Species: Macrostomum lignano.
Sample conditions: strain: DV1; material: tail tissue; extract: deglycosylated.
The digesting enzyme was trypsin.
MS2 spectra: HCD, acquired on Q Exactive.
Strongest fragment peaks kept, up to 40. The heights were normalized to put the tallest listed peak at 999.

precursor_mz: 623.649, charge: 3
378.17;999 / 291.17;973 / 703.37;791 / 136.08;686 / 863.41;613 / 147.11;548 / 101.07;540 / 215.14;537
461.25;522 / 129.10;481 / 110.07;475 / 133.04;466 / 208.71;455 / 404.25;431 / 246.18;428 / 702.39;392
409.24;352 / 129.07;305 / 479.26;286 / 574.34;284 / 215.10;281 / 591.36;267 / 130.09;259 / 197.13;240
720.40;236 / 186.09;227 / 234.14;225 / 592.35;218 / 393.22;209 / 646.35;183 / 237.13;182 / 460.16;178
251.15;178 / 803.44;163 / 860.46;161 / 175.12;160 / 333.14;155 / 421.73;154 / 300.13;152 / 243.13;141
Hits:
1) EIVHLQTGQC(cam)GNQIGSK: 99%
Modifications: carbamidomethylation on C10; Formula: C77H129N25O27S; Monoisotopic mass: 1867.9210 Da; Matched intensity: 68%; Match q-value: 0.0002
Fragment ions: 101.07 (immonium Q), 110.07 (immonium H), 129.10 (y1-H2O), 130.09 (y1-NH3), 133.04 (immonium C(cam)), 147.11 (y1), 186.09 (int(GQ)), 215.14 (a2), 234.14 (y2), 237.13 (int(VH)), 243.13 (b2), 251.15 (int(HL)), 291.17 (y3), 300.13 (int(GNQ)), 404.25 (y4), 460.16 (int(QC(cam)GN)), 461.25 (b4-H2O), 479.26 (b4), 574.34 (b5-H2O), 592.35 (b5), 646.35 (y6), 702.39 (b6-H2O), 703.37 (y7), 720.40 (b6), 803.44 (b7-H2O), 860.46 (b8-H2O), 863.41 (y8)